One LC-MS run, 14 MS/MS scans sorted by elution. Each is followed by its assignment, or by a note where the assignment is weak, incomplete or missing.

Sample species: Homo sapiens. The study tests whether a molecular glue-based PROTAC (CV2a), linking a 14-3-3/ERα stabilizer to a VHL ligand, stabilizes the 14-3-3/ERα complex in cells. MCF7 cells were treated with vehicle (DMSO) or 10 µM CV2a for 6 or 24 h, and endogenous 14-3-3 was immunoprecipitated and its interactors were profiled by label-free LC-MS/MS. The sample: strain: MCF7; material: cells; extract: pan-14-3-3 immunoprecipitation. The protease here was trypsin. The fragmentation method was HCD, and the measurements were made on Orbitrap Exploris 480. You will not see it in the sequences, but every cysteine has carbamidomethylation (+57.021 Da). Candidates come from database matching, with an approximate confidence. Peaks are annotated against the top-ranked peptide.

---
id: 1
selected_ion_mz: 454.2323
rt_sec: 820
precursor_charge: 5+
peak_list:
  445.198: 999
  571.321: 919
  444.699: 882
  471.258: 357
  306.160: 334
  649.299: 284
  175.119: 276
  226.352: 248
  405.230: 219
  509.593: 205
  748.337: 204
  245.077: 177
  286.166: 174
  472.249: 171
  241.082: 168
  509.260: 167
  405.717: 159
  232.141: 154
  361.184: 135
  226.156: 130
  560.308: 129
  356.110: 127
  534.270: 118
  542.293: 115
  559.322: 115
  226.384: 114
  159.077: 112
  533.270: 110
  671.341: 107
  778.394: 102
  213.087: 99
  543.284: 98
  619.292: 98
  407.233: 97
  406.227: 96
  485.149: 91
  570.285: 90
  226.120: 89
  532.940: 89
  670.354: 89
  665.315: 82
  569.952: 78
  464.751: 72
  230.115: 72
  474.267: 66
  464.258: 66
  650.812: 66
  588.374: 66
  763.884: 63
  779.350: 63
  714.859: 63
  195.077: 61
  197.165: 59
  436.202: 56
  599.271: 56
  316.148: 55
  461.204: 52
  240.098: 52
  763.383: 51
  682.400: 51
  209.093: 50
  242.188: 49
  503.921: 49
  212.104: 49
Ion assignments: none made
Candidate sequences: no reliable match

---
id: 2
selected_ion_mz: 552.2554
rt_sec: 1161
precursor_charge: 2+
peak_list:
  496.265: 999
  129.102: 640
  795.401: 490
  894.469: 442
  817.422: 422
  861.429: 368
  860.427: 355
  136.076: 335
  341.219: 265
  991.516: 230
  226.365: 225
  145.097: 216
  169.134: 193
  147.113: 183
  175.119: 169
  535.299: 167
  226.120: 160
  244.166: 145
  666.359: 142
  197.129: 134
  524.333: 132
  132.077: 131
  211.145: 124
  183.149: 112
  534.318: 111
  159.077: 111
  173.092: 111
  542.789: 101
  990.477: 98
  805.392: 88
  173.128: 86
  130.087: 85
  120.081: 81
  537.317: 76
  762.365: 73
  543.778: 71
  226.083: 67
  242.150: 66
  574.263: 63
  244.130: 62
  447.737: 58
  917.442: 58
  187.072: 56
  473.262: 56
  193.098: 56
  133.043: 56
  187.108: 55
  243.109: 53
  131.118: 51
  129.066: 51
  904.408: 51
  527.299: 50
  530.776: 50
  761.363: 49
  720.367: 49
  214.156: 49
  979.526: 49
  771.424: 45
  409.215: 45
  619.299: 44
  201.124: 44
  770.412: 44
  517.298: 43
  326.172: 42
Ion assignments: 129.102 -> y1-H2O, 130.087 -> y1-NH3, 133.043 -> Imm-C(cam), 147.113 -> y1, 159.077 -> a2, 187.072 -> b2, 244.166 -> y2, 341.219 -> y3, 917.442 -> y8
Candidate sequences: {"DADSCTIPPK": 0.65}
Likely interfering peptide: LPVEEAYKR (2+), giving 175.119 -> y1, 211.145 -> b2, 537.317 -> y4, 666.359 -> y5, 795.401 -> y6, 894.469 -> y7

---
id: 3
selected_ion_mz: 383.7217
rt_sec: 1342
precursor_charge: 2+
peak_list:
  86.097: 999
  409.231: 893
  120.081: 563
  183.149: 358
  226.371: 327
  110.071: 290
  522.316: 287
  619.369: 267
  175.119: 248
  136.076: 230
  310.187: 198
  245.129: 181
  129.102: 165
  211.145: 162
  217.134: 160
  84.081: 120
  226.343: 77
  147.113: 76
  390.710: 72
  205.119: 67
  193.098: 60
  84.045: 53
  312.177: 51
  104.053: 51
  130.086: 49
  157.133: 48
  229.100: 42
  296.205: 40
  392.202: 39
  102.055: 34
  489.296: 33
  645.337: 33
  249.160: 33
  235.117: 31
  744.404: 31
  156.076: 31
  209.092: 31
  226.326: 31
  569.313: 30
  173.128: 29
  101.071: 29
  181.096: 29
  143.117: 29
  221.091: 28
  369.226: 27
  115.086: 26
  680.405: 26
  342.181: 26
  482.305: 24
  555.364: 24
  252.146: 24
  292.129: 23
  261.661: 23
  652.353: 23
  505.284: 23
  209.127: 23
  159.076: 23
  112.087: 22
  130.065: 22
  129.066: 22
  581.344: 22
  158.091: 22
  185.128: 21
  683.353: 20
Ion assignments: none made
Candidate sequences: no confident match

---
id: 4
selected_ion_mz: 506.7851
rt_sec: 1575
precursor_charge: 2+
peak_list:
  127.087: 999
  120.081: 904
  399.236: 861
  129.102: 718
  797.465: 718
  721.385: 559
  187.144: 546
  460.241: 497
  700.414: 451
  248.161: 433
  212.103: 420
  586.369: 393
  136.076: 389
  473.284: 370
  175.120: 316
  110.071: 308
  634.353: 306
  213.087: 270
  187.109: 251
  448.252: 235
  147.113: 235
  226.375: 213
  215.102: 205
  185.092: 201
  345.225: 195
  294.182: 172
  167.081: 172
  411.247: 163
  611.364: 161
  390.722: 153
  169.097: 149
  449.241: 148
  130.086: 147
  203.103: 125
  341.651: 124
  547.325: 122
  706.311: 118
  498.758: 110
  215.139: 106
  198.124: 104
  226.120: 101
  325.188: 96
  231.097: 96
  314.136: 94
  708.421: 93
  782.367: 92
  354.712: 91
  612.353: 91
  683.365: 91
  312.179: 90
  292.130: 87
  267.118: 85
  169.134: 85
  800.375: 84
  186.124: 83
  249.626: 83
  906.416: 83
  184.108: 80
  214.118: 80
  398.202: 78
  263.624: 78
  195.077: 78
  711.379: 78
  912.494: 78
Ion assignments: none made
Candidate sequences: none found

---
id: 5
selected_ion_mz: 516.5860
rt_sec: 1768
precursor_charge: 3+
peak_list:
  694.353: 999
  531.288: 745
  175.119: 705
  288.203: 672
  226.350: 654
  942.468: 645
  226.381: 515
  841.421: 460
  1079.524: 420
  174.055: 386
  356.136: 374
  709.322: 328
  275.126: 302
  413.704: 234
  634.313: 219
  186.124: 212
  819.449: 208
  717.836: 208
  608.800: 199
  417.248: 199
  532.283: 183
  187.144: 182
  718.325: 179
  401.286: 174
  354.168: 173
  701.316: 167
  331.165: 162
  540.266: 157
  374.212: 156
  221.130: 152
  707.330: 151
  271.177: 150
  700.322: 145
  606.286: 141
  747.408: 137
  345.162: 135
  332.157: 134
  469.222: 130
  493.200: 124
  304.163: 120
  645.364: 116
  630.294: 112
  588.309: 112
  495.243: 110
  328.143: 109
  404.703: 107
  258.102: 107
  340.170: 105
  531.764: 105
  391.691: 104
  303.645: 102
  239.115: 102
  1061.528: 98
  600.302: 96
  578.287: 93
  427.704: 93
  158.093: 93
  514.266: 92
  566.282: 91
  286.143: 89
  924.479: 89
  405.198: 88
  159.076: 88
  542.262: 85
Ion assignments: 158.093 -> y1-NH3, 175.119 -> y1, 304.163 -> y2, 417.248 -> y3, 514.266 -> y4-H2O, 532.283 -> y4, 606.286 -> b6, 709.322 -> y13-NH3²⁺, 717.836 -> y13²⁺, 942.468 -> y8
Candidate sequences: {"LGFSNSNPAQDLER": 0.80}

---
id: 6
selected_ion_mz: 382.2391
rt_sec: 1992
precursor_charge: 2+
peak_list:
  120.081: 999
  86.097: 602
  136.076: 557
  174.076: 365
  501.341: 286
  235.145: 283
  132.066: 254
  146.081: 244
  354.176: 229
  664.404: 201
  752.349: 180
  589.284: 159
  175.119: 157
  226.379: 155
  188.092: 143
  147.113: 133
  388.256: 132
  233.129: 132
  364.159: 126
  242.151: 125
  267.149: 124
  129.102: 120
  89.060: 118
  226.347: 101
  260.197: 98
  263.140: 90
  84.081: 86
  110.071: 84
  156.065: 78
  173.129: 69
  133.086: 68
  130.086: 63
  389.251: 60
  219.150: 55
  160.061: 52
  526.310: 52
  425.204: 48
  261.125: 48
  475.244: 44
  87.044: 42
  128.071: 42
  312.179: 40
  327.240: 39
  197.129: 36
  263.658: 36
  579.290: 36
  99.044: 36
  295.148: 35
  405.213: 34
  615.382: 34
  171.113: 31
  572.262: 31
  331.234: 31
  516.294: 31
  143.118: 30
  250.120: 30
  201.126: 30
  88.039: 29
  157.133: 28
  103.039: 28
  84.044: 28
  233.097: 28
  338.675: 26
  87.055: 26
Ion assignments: 84.081 -> Imm-K-NH3, 86.097 -> Imm-L/I, 129.102 -> y1-H2O, 130.086 -> y1-NH3, 136.076 -> Imm-Y, 147.113 -> y1, 235.145 -> a2, 242.151 -> LGA internal, 260.197 -> y2, 263.140 -> b2, 331.234 -> y3, 388.256 -> y4, 405.213 -> YLGA internal, 501.341 -> y5, 664.404 -> y6
Candidate sequences: {"VYLGALK": 0.95}

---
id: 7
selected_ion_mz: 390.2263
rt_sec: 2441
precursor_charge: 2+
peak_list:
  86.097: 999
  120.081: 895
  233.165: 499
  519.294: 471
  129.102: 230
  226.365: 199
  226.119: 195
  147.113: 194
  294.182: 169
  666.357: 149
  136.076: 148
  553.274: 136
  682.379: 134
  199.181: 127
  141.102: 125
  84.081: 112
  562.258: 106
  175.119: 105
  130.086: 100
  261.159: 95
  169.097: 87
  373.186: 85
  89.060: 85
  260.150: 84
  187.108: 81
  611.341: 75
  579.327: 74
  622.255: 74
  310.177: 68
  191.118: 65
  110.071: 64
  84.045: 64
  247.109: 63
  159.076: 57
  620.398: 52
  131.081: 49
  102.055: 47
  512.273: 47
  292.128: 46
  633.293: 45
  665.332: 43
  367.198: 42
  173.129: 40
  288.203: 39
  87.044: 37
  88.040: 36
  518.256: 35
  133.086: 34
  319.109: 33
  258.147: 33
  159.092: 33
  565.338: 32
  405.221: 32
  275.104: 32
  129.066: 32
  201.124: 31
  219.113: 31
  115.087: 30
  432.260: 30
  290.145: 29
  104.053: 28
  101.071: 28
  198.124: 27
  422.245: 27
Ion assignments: 86.097 -> Imm-L/I, 120.081 -> Imm-F, 173.129 -> a2, 175.119 -> y1, 201.124 -> b2, 258.147 -> SGL internal, 288.203 -> y2, 292.128 -> FSG internal, 432.260 -> y4, 579.327 -> y5, 666.357 -> y6
Candidate sequences: {"LSFSGLR": 0.65}

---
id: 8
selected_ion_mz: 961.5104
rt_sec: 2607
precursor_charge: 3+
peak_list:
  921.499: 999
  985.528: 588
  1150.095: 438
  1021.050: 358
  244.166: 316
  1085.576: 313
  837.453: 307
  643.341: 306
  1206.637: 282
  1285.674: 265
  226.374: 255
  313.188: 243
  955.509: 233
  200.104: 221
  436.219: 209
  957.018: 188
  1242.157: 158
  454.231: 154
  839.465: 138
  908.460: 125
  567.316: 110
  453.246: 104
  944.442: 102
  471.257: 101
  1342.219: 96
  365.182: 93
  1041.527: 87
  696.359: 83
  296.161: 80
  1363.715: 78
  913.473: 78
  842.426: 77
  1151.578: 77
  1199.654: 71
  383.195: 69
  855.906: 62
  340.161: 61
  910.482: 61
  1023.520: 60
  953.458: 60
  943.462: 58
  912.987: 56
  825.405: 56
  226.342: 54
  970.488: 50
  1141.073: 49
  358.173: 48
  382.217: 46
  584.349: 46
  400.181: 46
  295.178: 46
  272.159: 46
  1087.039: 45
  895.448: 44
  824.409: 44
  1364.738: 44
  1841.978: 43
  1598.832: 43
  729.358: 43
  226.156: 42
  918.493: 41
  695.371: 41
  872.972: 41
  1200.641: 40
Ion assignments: none made
Candidate sequences: unknown

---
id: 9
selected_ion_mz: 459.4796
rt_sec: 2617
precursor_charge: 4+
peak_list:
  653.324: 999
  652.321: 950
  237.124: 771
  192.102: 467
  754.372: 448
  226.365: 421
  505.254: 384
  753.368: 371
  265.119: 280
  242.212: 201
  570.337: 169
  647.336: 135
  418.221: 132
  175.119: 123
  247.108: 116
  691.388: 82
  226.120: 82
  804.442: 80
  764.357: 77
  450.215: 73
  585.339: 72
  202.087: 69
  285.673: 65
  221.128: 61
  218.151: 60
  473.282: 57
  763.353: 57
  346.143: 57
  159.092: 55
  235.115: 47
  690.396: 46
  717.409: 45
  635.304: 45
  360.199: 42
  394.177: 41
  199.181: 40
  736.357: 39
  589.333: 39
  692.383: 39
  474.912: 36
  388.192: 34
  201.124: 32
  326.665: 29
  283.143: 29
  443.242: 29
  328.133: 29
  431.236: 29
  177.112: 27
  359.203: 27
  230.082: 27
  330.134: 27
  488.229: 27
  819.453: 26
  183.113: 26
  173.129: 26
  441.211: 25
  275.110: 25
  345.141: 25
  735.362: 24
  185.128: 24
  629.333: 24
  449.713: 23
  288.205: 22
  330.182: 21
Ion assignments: none made
Candidate sequences: unknown

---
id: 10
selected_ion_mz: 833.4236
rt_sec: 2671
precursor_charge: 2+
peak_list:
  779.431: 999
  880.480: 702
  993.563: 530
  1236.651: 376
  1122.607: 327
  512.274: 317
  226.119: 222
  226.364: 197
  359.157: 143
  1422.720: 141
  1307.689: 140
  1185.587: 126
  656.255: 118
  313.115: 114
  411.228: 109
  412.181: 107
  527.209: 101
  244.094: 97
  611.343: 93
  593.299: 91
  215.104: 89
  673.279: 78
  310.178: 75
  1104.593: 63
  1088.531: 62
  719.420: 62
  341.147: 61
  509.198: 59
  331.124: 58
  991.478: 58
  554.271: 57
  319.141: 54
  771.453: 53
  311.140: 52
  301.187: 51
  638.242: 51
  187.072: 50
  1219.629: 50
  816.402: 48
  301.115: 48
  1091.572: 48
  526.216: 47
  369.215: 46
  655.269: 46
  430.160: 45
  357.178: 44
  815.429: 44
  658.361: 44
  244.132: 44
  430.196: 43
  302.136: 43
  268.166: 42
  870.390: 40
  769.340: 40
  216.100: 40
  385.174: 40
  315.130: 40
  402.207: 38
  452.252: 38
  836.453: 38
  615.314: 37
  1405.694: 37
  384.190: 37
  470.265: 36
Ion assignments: none made
Candidate sequences: no reliable match

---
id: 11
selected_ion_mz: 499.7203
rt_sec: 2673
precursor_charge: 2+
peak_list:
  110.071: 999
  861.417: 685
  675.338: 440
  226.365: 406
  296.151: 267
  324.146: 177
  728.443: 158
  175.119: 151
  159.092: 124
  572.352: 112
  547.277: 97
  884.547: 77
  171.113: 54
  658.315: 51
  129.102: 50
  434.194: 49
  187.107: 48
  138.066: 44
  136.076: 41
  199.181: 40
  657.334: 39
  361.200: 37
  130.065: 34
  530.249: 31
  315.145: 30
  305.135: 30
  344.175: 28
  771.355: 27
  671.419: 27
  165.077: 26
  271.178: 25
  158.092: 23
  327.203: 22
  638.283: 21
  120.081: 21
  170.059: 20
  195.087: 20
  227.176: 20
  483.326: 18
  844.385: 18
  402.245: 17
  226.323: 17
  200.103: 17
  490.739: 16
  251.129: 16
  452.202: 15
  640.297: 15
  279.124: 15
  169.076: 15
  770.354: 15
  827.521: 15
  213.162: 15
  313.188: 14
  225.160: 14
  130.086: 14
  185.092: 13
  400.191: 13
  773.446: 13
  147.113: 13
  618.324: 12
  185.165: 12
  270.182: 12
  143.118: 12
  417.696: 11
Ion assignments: none made
Candidate sequences: not identified
Part of the spectrum fits: IGVGVAVLNR (2+), giving 171.113 -> b2, 175.119 -> y1, 270.182 -> b3, 327.203 -> b4, 402.245 -> y3, 572.352 -> y5, 671.419 -> y6, 728.443 -> y7

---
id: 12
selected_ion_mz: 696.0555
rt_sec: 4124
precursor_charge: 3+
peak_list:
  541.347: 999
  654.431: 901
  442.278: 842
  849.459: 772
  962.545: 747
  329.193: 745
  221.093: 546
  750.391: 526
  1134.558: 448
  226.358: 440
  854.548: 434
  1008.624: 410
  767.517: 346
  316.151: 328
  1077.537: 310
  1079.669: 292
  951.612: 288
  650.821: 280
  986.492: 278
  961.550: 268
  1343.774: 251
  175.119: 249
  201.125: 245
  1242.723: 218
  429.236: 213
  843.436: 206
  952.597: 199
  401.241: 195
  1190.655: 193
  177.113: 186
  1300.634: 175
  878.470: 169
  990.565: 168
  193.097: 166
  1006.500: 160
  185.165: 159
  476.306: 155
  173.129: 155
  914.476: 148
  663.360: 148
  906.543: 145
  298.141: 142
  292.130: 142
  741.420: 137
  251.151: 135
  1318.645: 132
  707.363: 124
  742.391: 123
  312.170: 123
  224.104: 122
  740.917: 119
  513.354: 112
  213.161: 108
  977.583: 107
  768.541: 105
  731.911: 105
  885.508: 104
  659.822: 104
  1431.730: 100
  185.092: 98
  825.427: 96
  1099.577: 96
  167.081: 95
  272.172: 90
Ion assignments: none made
Candidate sequences: no reliable match
Part of the spectrum fits: YGASLLHTYAGPSLLVLGPR (3+), giving 175.119 -> y1, 221.093 -> b2, 272.172 -> y2, 292.130 -> b3, 329.193 -> y3, 442.278 -> y4, 541.347 -> y5, 654.431 -> y6, 742.391 -> b7, 767.517 -> y7, 843.436 -> b8, 854.548 -> y8, 1006.500 -> b9, 1008.624 -> y10, 1077.537 -> b10, 1134.558 -> b11, 1242.723 -> y12, 1318.645 -> b13, 1343.774 -> y13, 1431.730 -> b14

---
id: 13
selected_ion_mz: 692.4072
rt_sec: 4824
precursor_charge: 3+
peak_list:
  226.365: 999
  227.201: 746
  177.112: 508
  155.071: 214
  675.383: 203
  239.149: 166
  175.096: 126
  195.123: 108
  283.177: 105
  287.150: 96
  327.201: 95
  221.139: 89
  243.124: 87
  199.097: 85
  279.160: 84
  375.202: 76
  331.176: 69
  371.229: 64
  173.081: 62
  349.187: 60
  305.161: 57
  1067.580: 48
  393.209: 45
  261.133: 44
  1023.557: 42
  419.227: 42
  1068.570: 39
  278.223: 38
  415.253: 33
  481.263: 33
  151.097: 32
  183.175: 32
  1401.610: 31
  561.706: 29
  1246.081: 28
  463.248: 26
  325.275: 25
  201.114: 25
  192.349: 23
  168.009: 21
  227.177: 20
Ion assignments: none made
Candidate sequences: none found

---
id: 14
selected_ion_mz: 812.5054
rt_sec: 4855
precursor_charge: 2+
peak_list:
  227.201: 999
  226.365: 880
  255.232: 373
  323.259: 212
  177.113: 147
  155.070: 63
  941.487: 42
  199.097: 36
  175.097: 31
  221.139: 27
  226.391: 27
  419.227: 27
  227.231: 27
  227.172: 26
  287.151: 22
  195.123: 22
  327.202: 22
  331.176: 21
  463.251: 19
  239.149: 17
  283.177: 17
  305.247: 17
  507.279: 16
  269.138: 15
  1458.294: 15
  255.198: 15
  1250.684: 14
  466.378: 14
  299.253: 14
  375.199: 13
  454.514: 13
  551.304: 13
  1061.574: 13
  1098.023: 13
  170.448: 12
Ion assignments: none made
Candidate sequences: not identified